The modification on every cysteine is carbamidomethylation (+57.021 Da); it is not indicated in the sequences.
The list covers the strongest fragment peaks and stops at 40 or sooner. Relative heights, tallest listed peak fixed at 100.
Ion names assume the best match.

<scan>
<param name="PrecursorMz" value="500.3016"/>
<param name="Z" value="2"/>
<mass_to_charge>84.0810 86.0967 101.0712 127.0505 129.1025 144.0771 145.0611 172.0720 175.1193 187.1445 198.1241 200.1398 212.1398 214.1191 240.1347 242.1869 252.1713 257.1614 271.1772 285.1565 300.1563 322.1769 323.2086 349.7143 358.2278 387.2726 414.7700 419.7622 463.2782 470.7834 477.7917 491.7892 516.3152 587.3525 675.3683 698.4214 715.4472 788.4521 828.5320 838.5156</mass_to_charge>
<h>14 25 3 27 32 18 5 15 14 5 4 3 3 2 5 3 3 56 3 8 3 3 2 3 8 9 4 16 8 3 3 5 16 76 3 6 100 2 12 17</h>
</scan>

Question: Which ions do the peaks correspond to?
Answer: 715.4472 y6 | 587.3525 y5 | 86.0967 immonium L/I | 84.0810 immonium K-NH3 | 175.1193 y1 | 828.5320 y7 | 358.2278 y6²⁺ | 698.4214 y6-NH3 | 414.7700 y7²⁺ | 349.7143 y6-NH3²⁺ | 242.1869 int(IK) | 300.1563 int(N(+0.98)IA)

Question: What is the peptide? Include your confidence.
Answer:
#1 (+42.01)-EIKLN(+0.98)IAR: 0.90

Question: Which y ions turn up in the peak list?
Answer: y1, y5, y6 and y7.

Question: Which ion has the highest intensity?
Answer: The ion y6 gives the peak at m/z 715.4472; it corresponds to the last 6 residues (KLNIAR), charge 1+.